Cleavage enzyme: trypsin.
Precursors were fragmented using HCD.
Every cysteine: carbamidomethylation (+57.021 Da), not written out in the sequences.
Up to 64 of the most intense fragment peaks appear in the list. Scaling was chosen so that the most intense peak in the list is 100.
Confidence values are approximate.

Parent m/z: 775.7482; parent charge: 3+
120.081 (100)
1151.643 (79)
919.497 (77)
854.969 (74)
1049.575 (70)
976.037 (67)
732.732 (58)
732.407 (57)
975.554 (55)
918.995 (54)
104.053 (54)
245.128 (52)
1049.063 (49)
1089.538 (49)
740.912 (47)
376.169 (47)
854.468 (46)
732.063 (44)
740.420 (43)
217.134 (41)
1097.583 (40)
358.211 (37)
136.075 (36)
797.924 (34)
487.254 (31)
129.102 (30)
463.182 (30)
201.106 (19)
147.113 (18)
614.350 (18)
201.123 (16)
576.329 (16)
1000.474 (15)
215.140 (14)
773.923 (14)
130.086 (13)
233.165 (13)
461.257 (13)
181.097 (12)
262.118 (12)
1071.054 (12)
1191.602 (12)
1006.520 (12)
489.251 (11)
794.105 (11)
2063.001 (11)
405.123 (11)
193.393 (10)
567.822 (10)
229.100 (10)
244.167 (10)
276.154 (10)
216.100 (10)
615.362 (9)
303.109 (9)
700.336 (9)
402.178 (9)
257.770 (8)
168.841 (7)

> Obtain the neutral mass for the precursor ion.
Using (m/z − 1.00728) × 3, the mass is 2324.223 Da.

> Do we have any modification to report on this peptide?
None to report.

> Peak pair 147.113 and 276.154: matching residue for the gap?
The match is glutamate (E): gap 129.041, residue mass 129.043.

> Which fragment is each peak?
104.053,immonium M
120.081,immonium F
129.102,y1-H2O+
130.086,y1-NH3+
147.113,y1+
201.106,a2+
216.100,int(TN)
217.134,int(PF-CO)
229.100,b2+
245.128,int(PF)
276.154,y2+
358.211,int(PFL)
376.169,b3+
461.257,a4+
487.254,int(PFLE)
489.251,b4+
567.822,y11-NH3++
576.329,y11++
614.350,y6+
732.063,y20+++
740.420,y14++
797.924,y15++
854.468,y16++
854.969,y16++ isotope
918.995,y17++
919.497,y17++ isotope
975.554,y18++
1049.063,y19++
1097.583,y20++
1151.643,y11+

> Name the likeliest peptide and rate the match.
1. MPFLELDTNLPANRVPAGLEK - firm